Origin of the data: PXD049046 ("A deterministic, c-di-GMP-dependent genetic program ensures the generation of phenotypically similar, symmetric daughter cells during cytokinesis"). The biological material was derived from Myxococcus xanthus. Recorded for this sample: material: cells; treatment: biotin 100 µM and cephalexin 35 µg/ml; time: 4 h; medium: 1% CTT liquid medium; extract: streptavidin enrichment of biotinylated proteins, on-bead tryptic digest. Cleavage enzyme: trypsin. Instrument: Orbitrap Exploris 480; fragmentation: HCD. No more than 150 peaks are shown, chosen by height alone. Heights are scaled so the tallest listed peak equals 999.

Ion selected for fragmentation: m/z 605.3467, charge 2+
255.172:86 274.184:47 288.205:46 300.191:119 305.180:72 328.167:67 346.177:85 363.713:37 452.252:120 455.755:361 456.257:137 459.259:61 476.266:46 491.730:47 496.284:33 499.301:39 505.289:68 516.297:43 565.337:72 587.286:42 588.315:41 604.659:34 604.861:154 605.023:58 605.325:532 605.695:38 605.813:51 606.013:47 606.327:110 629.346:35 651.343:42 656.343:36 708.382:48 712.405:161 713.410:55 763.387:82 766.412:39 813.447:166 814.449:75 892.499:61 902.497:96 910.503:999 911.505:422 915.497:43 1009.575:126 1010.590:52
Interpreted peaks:
300.191 b3
305.180 y3
328.167 int. PTF-H2O
346.177 int. PTF
452.252 y4
455.755 y8²⁺
456.257 y8²⁺ M+1
459.259 int. PTFL
496.284 y9-H2O²⁺
505.289 y9²⁺
565.337 y5
606.327 int. PTFLF
712.405 y6
713.410 y6 M+1
813.447 y7
814.449 y7 M+1
892.499 y8-H2O
910.503 y8
911.505 y8 M+1
1009.575 y9
Peptide matches:
- SLVPTFLFTGK: 99%
Modified residues: none
Measured neutral mass: 1208.679 Da